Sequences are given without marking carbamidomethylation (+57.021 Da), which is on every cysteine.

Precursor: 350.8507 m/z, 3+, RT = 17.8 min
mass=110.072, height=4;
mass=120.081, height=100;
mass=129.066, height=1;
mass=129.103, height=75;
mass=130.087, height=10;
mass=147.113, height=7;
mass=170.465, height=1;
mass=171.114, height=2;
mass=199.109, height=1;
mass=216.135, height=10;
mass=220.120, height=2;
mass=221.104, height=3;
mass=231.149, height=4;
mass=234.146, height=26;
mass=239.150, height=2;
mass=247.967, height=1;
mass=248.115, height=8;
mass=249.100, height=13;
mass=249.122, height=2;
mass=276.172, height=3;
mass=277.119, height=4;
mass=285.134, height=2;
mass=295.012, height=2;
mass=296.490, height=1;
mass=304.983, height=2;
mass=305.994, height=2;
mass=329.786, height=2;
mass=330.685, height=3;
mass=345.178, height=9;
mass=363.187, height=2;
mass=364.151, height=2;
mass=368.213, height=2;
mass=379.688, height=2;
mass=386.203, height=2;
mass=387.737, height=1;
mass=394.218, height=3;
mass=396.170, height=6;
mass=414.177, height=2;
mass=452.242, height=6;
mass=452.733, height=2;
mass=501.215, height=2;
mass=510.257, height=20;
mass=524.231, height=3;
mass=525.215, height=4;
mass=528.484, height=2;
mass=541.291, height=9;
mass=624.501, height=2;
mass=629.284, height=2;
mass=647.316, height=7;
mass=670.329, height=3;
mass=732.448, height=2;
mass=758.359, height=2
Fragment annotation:
m/z 147.113: y1+ +K
m/z 234.146: y2+ +S
m/z 363.187: y3+ +E
m/z 510.257: y4+ +F
m/z 647.316: y5+ +H
m/z 452.242: y7++ +KQ
m/z 276.172: b2+ +FK
m/z 541.291: b4+ +QH
m/z 129.103: y1-H2O+
m/z 130.087: y1-NH3+
m/z 216.135: y2-H2O+
m/z 345.178: precursor-NH3+++
m/z 249.122: int(FE-CO)
m/z 277.119: int(FE)
m/z 285.134: int(HF)
m/z 364.151: int(FES)
m/z 394.218: int(KQH)
m/z 396.170: int(HFE-H2O)
m/z 414.177: int(HFE)
m/z 501.215: int(HFES)
m/z 110.072: immonium H
m/z 120.081: immonium F
Putative peptide: FKQHFESK [0.99]
Chemical formula: C49H71N13O13
Theoretical neutral mass: 1049.5294 Da
Precursor error: +0.8 ppm
Backbone bonds with an ion: 7 of 7
From protein: Zinc finger protein 706 (ZNF706, Q9Y5V0)
Location: 54-61

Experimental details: Species of origin: Homo sapiens. Fragmentation type: HCD.